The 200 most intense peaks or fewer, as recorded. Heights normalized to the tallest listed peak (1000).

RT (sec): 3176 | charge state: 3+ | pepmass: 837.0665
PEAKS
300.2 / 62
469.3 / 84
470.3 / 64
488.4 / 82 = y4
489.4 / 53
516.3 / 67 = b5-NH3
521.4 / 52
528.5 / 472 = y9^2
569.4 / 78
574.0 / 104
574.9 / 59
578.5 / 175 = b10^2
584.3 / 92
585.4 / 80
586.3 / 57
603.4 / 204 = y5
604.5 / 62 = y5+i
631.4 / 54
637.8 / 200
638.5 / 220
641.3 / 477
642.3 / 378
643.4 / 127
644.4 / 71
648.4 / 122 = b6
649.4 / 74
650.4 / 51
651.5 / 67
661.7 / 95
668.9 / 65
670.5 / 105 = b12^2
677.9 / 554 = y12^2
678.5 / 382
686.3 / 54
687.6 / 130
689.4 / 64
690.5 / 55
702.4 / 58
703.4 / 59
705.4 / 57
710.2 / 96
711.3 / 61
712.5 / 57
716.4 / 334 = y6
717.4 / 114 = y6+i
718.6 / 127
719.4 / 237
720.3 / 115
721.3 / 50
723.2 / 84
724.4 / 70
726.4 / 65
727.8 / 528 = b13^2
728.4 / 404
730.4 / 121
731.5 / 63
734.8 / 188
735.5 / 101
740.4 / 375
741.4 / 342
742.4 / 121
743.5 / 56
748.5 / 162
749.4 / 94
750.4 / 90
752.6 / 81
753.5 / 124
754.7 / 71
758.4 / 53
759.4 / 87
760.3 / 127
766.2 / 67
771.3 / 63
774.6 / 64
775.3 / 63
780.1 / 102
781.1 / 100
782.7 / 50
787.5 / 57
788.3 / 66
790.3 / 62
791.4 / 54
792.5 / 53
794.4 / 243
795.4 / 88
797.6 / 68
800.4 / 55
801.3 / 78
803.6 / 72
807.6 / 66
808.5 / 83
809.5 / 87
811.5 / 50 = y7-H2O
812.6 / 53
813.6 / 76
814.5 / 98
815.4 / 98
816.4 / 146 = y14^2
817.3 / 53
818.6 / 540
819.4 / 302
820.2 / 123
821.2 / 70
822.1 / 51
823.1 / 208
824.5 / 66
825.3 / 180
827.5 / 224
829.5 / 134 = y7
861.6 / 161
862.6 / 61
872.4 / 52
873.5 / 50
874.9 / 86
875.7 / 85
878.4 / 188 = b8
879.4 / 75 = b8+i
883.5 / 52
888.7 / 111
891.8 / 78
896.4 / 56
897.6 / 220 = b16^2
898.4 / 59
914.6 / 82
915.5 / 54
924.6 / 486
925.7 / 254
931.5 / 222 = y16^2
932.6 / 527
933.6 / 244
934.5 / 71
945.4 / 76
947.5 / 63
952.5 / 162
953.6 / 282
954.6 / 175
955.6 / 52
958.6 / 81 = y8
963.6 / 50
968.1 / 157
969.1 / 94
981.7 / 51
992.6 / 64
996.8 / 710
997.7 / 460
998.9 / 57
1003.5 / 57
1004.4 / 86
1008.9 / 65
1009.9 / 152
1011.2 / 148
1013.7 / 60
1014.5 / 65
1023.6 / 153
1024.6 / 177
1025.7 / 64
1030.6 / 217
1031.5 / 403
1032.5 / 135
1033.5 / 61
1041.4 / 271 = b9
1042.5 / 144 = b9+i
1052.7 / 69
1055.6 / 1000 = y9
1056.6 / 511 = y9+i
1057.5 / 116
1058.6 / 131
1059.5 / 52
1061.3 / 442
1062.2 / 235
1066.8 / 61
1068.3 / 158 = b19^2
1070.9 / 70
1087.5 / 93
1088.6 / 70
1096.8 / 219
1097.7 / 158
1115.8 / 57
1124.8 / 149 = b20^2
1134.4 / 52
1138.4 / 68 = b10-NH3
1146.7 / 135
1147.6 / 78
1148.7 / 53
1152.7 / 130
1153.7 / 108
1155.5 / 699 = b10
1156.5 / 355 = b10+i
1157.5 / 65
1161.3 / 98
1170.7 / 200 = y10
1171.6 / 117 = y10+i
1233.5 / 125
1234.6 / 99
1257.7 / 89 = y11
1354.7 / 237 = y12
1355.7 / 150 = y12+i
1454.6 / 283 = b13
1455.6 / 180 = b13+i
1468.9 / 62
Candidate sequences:
1. FRDGGDTEYNPSDPEIIDLLSR (very high)
Modified residues: none | Formula: C108H165N29O40 | Calculated mass: 2508.1769 Da | Matched intensity: 29% | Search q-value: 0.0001 | Residues the ladder does not order: F1-D6, T7-E8, S21-R22

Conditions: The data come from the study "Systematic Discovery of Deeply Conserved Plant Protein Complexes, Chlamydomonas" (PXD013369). The sample comes from Chlamydomonas reinhardtii. Sample details: run type: fraction series; material: whole cells; fraction: 50. The proteins were cleaved with trypsin. The experiment used CID for fragmentation. The fragment scans are low resolution (about ±0.5 m/z).